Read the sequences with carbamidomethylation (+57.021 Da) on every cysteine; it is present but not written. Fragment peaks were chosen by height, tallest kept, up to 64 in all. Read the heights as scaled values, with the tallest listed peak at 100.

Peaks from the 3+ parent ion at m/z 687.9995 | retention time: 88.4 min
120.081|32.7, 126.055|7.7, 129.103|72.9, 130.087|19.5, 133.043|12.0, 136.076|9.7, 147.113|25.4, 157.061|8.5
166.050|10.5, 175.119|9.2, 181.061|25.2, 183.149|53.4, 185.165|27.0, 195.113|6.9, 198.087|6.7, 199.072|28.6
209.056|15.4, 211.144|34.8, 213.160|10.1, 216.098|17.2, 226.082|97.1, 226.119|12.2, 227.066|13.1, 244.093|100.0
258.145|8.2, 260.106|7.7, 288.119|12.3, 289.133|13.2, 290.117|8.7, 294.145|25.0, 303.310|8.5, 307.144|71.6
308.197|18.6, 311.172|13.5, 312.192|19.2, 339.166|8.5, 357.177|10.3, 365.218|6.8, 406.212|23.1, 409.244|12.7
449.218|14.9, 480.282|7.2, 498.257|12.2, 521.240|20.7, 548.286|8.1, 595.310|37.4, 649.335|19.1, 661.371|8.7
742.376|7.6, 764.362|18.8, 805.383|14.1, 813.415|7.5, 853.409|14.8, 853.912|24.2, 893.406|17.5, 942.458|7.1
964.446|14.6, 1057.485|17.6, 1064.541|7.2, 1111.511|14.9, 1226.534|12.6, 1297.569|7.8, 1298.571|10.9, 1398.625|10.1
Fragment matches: 147.113 y1; 307.144 y2; 406.212 y3; 521.240 y4; 649.335 y5; 764.362 y6; 893.406 y7; 964.446 y8; 1111.511 y9; 1226.534 y10; 1297.569 y11; 1398.625 y12; 853.409 y15²⁺; 244.093 b2; 357.177 b3; 129.103 y1-H2O; 130.087 y1-NH3; 289.133 y2-H2O; 290.117 y2-NH3; 226.082 b2-H2O; 227.066 b2-NH3; 339.166 b3-H2O; 216.098 a2; 183.149 int. LP-CO; 195.113 int. PP; 211.144 int. LP; 260.106 int. VC; 288.119 int. TAD; 308.197 int. LPP; 312.192 int. PLT; 409.244 int. PPLT; 480.282 int. PPLTA; 498.257 int. PLTAD; 595.310 int. PPLTAD; 120.081 Imm-F; 133.043 Imm-C(cam); 853.912 y15²⁺ 13C; 1298.571 y11 13C
ID: ENLPPLTADFAEDKDVCK (firm, 99%)
Mods: only the fixed ones; Formula: C89H140N22O32S; Error: +2.0 ppm; Explained intensity: 74%; Cleavages seen: 14 of 17; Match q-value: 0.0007; Measured neutral mass: 2060.977 Da; Order not shown by the fragments: E1-N2, P4-L6

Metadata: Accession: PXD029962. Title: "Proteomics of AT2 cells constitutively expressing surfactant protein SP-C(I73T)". The specimen is from Mus musculus. Sample details: strain: C57BL/6J; material: isolated lung alveolar type 2 cells; genotype: Sftpc I73T knock-in with Emc3 deletion in AT2 cells (I73T/CreERT;Emc3 flox/flox). The protein sample was treated with trypsin for digestion. Setup: Q Exactive HF, HCD.